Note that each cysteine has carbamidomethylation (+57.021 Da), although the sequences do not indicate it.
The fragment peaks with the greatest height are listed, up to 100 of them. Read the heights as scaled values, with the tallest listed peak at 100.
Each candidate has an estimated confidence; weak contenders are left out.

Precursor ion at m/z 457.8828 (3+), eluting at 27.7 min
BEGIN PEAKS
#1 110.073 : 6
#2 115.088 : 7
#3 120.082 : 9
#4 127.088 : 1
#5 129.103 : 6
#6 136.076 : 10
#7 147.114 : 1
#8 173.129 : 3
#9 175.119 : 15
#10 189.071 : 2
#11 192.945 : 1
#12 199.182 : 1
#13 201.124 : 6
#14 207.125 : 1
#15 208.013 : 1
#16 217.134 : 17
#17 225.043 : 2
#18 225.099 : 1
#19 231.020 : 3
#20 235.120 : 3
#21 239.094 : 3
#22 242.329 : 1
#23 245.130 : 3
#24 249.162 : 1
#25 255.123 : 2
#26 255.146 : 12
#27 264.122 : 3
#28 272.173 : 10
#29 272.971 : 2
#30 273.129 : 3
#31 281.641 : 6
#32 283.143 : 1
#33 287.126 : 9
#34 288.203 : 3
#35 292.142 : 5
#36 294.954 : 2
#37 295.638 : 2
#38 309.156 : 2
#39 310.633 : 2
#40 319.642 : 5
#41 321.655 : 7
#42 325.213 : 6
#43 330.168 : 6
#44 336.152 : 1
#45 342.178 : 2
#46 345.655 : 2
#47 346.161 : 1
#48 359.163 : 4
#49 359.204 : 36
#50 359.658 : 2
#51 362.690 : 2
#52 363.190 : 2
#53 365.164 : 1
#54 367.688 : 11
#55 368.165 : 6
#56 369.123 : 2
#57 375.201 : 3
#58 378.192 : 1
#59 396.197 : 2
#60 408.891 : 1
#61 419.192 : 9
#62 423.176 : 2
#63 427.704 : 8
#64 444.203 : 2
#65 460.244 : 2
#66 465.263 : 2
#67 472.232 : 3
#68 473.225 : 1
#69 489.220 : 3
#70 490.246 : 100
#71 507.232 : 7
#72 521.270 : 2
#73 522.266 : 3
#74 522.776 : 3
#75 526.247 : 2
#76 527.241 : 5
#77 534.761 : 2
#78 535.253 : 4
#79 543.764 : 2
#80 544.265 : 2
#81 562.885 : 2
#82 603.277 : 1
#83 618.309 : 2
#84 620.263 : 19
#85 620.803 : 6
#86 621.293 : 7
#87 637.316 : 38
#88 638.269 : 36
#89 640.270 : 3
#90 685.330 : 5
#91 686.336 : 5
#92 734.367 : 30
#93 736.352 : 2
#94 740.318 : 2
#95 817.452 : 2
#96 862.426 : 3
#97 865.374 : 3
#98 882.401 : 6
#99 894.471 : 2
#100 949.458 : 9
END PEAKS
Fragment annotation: 110.073 [imm. H] | 120.082 [imm. F] | 175.119 [y1] | 189.071 [b2] | 207.125 [int. PH-CO] | 217.134 [int. PF-CO] | 225.099 [int. HS] | 235.120 [int. PH] | 245.130 [int. PF] | 255.146 [y2-NH3] | 272.173 [y2] | 292.142 [int. GPH] | 310.633 [b6-H2O(2+)] | 319.642 [b6(2+)] | 342.178 [y3-NH3] | 359.163 [b7-H2O(2+)] | 359.204 [y3] | 359.658 [b7-NH3(2+)] | 367.688 [y6(2+)] | 368.165 [b7(2+)] | 472.232 [y4-H2O] | 473.225 [y4-NH3] | 490.246 [y4] | 534.761 [y9-H2O(2+)] | 535.253 [y9-NH3(2+)] | 543.764 [y9(2+)] | 544.265 [y9(2+) isotope] | 620.263 [b6-H2O] | 620.803 [y11(2+)] | 637.316 [y5] | 638.269 [b6] | 734.367 [y6] | 862.426 [y7] | 865.374 [b8-NH3] | 882.401 [b8] | 949.458 [y8]
Sequences that fit: {"MGPHSQPFMSPR": "99%"}
Mods: none | Calculated mass: 1370.6224 Da | Explained intensity: 67% | Bonds covered: 11 of 11 | Taxon: Homo sapiens

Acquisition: Sample from Homo sapiens. The data were collected using HCD fragmentation.